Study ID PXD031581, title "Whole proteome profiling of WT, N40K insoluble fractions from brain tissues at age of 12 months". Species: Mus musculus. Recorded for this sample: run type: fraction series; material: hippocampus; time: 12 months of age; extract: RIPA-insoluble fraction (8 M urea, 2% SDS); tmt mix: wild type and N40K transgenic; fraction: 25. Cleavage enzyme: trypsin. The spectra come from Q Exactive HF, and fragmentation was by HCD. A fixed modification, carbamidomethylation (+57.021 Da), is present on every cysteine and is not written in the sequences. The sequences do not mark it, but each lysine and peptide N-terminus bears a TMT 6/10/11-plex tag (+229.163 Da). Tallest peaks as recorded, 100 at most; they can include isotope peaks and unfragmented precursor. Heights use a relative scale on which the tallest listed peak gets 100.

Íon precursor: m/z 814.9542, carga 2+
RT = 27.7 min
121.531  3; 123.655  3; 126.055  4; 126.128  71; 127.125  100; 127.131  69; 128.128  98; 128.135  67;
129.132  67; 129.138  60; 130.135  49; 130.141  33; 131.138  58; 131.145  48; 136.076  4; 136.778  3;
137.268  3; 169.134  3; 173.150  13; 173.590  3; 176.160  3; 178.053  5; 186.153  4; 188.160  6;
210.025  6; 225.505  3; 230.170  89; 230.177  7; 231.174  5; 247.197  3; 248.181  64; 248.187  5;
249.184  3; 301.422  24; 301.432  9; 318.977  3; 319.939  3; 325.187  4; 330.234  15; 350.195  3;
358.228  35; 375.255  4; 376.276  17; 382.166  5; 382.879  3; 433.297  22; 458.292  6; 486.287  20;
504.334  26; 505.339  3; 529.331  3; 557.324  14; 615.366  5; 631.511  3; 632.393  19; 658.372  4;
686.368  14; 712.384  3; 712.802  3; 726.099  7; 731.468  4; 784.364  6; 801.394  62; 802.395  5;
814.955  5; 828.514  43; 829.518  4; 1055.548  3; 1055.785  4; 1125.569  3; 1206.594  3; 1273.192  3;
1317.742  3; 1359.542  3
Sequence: QQAEDPVQAGK (prob. 99%)
Formula: C64[13C]8H119N17[15N]2O23 | Intensity explained: 83% | Stretches of unproven order: none
Peak annotations:
376.276 y1 +K
433.297 y2 +G
504.334 y3 +A
632.393 y4 +Q
731.468 y5 +V
828.514 y6 +P
358.228 b1 +Q
486.287 b2 +Q
557.324 b3 +A
686.368 b4 +E
801.394 b5 +D
1125.569 b8 +PVQ
615.366 y4-NH3
1055.548 y8-NH3
784.364 b5-NH3
330.234 a1
458.292 a2
529.331 a3
658.372 a4
814.955 p 2+
325.187 int(PVQ)
230.170 cleaved tag
126.128 reporter ion
127.125 reporter ion
127.131 reporter ion
128.128 reporter ion
128.135 reporter ion
129.132 reporter ion
129.138 reporter ion
130.135 reporter ion
130.141 reporter ion
131.138 reporter ion
131.145 reporter ion
231.174 cleaved tag iso1
505.339 y3 iso1
802.395 b5 iso1
829.518 y6 iso1